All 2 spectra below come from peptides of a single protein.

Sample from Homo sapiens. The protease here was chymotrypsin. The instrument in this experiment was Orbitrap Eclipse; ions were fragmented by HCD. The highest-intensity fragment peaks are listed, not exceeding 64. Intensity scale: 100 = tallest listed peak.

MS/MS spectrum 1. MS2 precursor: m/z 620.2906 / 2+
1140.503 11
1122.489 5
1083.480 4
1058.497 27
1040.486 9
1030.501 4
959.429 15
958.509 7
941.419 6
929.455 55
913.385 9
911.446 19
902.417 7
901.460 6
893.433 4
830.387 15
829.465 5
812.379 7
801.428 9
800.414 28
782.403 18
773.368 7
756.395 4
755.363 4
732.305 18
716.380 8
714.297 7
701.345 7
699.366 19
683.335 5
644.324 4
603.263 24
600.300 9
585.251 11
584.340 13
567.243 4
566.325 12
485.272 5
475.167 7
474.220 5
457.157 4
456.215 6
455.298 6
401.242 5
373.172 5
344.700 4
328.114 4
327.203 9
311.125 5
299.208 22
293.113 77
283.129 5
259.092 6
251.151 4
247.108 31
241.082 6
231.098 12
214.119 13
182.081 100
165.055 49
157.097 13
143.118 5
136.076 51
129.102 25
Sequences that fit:
* VGGIKEDTEEY 99%
Annotation:
ion	m/z
a2	129.102
Imm-Y	136.076
b2	157.097
y1	182.081
b3	214.119
internal TE	231.098
internal EE-H2O	241.082
internal EE	259.092
y2-H2O	293.113
a4	299.208
y2	311.125
b4	327.203
internal KED	373.172
b5	455.298
internal KEDT	474.220
internal EDTE	475.167
b6-H2O	566.325
b6	584.340
b7	699.366
b8-H2O	782.403
b8	800.414
a9	901.460
b9-H2O	911.446
y7	913.385
b9	929.455
a10	1030.501
b10-H2O	1040.486
b10	1058.497
y9	1083.480
y10-H2O	1122.489
y10	1140.503

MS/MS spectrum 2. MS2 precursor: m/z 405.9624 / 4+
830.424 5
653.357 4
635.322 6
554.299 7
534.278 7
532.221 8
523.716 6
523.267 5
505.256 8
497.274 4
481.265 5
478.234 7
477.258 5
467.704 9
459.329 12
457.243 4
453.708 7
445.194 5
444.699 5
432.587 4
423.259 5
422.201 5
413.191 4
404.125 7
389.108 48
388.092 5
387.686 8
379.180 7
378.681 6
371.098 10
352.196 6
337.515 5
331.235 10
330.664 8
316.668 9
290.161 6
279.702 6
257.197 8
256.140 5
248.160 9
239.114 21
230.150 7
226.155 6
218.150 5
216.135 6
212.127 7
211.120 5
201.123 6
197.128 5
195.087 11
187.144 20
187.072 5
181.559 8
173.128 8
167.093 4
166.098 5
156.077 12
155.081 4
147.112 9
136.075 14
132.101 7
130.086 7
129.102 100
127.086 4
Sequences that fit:
* HTINGHNC[Carbamidomethyl]EVKKAL 99%
Annotation:
ion	m/z
y1	132.101
a2	211.120
b2	239.114
y5++	279.702
b6++	330.664
y3	331.235
b3	352.196
b7-H2O++	378.681
b7++	387.686
internal NC[Carbamidomethyl]E	404.125
y4	459.329
b8++	467.704
y8++	481.265
b5-H2O	505.256
b5	523.267
b9++	532.221
y11++	635.322

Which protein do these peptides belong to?
Heterogeneous nuclear ribonucleoprotein A3 (HNRNPA3, P51991).

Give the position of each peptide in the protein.
VGGIKEDTEEY (130-140), HTINGHNCEVKKAL (189-202).

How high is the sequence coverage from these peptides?
25 of 378 residues (7%).